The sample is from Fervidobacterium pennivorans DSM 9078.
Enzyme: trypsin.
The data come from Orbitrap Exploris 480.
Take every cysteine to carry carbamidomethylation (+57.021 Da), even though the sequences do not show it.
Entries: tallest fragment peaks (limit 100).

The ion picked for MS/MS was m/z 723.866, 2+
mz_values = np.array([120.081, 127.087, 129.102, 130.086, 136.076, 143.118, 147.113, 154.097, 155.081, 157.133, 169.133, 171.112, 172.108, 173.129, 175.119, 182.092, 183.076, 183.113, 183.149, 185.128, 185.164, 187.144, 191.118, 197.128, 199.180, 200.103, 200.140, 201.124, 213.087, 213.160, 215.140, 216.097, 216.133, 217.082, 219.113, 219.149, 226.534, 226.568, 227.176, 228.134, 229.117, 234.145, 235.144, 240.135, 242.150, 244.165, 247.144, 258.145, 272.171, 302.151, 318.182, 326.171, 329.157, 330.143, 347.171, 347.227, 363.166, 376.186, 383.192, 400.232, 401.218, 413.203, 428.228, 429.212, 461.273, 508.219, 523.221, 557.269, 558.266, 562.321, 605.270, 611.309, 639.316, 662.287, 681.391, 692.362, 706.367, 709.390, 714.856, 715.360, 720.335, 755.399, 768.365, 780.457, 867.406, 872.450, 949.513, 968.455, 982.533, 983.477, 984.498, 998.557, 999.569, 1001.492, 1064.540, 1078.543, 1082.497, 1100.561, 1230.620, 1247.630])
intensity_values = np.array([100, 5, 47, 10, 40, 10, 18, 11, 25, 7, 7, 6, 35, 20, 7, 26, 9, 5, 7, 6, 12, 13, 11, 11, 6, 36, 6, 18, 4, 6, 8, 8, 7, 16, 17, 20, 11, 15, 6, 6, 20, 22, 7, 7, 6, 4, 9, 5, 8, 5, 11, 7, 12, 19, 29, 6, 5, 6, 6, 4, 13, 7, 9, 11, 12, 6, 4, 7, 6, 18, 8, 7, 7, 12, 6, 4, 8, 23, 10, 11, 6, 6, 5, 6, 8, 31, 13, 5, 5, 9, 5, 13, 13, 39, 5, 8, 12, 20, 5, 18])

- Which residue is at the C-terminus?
  Lysine [K].

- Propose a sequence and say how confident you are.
  QAFVEYFTNISK 0.99

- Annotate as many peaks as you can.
  y1 (147.113) | y2 (234.145) | y3 (347.227) | y4 (461.273) | y5 (562.321) | y6 (709.390) | y7 (872.450) | y8 (1001.492) | y9 (1100.561) | y10 (1247.630) | b2 (200.103) | b3 (347.171) | y1-H2O (129.102) | y1-NH3 (130.086) | y2-H2O (216.133) | y6-NH3 (692.362) | y8-H2O (983.477) | b2-H2O (182.092) | b2-NH3 (183.076) | b3-H2O (329.157) | b3-NH3 (330.143) | b4-H2O (428.228) | b4-NH3 (429.212) | b5-H2O (557.269) | b6-H2O (720.335) | b7-H2O (867.406) | b8-H2O (968.455) | b9-H2O (1082.497) | a2 (172.108) | precursor-H2O 2+ (714.856) | precursor-NH3 2+ (715.360) | IS-CO internal (173.129) | IS-H2O internal (183.113) | AF-CO internal (191.118) | NI-CO internal (200.140) | IS internal (201.124) | TN internal (216.097) | AF internal (219.113) | FV-CO internal (219.149) | NI internal (228.134) | VE internal (229.117) | FV internal (247.144) | AFV internal (318.182) | FTN internal (363.166) | FVE internal (376.186) | imm F (120.081) | imm Y (136.076)

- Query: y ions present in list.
  y1, y2, y3, y4, y5, y6, y7, y8, y9 and y10.

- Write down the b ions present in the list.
  b2 and b3.